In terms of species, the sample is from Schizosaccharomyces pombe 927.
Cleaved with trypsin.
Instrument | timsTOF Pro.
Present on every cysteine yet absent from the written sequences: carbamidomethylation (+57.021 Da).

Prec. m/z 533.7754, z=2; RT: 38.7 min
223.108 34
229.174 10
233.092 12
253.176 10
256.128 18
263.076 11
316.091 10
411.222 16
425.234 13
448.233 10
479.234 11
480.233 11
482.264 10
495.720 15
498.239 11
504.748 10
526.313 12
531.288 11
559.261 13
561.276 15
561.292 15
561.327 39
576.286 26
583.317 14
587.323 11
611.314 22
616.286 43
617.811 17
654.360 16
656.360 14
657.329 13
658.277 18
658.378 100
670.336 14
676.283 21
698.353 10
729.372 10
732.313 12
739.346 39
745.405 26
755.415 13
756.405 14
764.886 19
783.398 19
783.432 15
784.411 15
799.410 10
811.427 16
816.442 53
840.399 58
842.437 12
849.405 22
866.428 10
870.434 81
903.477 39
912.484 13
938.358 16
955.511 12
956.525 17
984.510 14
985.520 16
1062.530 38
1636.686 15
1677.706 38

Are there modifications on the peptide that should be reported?
No, none to report.

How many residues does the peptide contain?
Residue count: 10.

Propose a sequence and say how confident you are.
1) YSASPALETK, probability 0.99

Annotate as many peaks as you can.
a(2) 223.108
b(2)-H2O 233.092
internal ASP 256.128
internal PALE 411.222
b(6)-H2O 559.261
y(5) 561.327
y(6) 658.378
y(7) 745.405
y(8)-NH3 799.410
y(8) 816.442
y(9) 903.477

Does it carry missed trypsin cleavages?
No, none.